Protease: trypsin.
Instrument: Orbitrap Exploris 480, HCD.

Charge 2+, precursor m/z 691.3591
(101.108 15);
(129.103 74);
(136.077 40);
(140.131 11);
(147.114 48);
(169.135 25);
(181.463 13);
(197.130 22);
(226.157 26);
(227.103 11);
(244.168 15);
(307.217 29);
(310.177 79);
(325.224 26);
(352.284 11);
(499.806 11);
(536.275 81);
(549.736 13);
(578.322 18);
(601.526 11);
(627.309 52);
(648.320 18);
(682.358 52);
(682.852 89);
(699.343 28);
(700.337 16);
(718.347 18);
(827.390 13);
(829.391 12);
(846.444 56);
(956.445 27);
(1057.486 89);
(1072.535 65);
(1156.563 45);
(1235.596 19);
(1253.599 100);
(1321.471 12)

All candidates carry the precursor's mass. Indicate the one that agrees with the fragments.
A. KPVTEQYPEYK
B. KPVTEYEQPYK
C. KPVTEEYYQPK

A; KPVTEQYPEYK.

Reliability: 0.99
Fragment ions: 1253.599 y10; 682.852 prec-NH3(2+); 1057.486 y8; 536.275 y4; 310.177 y2; 129.103 y1-H2O; 1072.535 b9; 846.444 b7; 682.358 prec-H2O(2+); 627.309 y10(2+); 147.114 y1; 1156.563 y9; 136.077 immonium Y; 307.217 b3-H2O; 699.343 y5; 956.445 y7; 226.157 b2; 325.224 b3; 169.135 internal PV-CO; 197.130 internal PV; 1235.596 b10; 718.347 internal PVTEQY; 101.108 a1; 827.390 y6; 227.103 internal PE